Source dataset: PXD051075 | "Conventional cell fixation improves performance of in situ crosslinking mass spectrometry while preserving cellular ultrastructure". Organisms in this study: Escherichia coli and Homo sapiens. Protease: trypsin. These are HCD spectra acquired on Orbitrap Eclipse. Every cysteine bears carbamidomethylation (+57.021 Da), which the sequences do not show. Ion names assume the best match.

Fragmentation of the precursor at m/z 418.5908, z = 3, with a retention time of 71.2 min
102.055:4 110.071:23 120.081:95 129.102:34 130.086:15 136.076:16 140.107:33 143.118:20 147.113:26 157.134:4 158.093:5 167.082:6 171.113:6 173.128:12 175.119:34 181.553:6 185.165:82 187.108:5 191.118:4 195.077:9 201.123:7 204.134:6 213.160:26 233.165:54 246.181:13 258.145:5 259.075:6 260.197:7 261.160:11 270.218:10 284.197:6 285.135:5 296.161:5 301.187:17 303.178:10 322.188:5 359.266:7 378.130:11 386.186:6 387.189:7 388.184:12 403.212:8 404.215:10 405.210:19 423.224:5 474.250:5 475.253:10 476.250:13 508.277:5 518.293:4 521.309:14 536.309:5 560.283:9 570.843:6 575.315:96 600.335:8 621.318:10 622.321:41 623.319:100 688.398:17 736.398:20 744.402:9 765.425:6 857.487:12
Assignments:
102.055: imm(E)
110.071: imm(H)
120.081: imm(F)
129.102: y1-18
130.086: y1-17
147.113: y1
185.165: a2
213.160: b2
258.145: y2-18
405.210: y3-18
423.224: y3
521.309: y7^2
560.283: y4
570.843: y8^2
744.402: y5
857.487: y6
Peptide call: IVK[Propionyl]LK[Propionyl]HFEK
Probability correct: 90%
Elemental formula: C61H100N14O14
Protein match: Nucleolar protein 58 (NOP58, Q9Y2X3)
Position in protein: 41-49
Species: Homo sapiens
Observed mass: 1252.751 Da
Order not fixed by the main ion series: F7-E8